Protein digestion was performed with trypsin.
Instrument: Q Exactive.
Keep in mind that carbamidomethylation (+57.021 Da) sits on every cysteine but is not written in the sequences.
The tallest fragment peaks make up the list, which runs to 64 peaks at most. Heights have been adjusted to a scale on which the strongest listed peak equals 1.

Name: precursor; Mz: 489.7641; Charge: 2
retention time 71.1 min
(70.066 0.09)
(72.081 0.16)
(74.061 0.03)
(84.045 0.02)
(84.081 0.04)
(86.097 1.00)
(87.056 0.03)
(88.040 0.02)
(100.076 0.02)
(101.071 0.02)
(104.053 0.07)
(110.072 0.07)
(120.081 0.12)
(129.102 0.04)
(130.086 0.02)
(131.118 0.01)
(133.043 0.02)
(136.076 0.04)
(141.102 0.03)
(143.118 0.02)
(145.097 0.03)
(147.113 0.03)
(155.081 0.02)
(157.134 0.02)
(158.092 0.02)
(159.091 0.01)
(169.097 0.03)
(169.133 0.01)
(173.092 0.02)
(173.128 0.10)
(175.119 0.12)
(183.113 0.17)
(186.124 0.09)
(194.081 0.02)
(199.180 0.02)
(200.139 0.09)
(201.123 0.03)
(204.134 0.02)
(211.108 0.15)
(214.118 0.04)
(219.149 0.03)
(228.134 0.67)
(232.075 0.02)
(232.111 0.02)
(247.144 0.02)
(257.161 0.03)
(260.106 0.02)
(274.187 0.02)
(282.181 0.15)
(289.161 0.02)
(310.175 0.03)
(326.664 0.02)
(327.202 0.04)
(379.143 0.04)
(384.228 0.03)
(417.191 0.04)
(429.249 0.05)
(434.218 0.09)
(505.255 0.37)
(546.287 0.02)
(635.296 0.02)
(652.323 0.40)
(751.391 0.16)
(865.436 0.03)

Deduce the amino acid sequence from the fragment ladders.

Precursor m/z = 489.7641, charge = 2+, neutral mass = 977.514 Da.

y ions in order from the C-terminus, measured from water plus a proton (19.018):
y1 175.119: +156.101 = R
y2 274.187: +99.068 = V
y3 434.218: +160.031 = C(+57.02)
y4 505.255: +71.037 = A
y5 652.323: +147.068 = F
y6 751.391: +99.068 = V
y7 865.436: +114.045 = N
From the end of the y ladder to the whole peptide (MH+): 113.08 = L/I

b series, N-terminal residue first, counted from a proton (1.007):
b2 228.134: +227.127 = perhaps A + R, or L/I + N, or Q + V (order unknown)
b3 327.202: +99.068 = V

Matched peptide: LNVFACVR. Calculated mass: 977.512 Da. The masses do not tell L from I, so that choice is not read from the ladders.

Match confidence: very strong
Ion assignments:
- 175.119: y(1)
- 274.187: y(2)
- 434.218: y(3)
- 505.255: y(4)
- 652.323: y(5)
- 326.664: y(5)++
- 751.391: y(6)
- 865.436: y(7)
- 228.134: b(2)
- 327.202: b(3)
- 158.092: y(1)-NH3
- 257.161: y(2)-NH3
- 417.191: y(3)-NH3
- 635.296: y(5)-NH3
- 211.108: b(2)-NH3
- 310.175: b(3)-NH3
- 200.139: a(2)
- 186.124: internal NV-CO
- 214.118: internal NV
- 219.149: internal VF-CO
- 232.075: internal AC
- 232.111: internal CV-CO
- 247.144: internal VF
- 260.106: internal CV
- 379.143: internal FAC
- 72.081: Imm-V
- 86.097: Imm-L/I
- 87.056: Imm-N
- 120.081: Imm-F
- 133.043: Imm-C(cam)